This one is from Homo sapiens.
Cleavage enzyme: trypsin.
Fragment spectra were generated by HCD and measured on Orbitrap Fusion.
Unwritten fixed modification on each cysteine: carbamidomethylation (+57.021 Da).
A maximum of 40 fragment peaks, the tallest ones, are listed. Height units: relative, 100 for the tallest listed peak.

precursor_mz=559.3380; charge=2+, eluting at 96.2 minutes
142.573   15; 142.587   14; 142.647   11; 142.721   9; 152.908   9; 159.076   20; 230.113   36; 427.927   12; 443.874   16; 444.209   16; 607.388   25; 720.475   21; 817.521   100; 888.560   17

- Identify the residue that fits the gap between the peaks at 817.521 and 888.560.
  Gap: 71.039 | Match: alanine (A) | Residue mass: 71.037

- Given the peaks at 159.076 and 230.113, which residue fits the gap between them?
  Gap 71.037: alanine (A), residue mass 71.037.

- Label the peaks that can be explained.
  y5 607.388
y6 +I 720.475
y7 +P 817.521
y8 +A 888.560
b2 +TG 159.076
b3 +A 230.113

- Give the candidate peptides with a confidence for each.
  TGAAPIIDVVR[Label:13C(6)]
ID confidence: firm, 99%
Close rivals: n/a

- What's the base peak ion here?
  The peak at m/z 817.521 is assigned to y7, which represents the last 7 residues (PIIDVVR), charge 1+.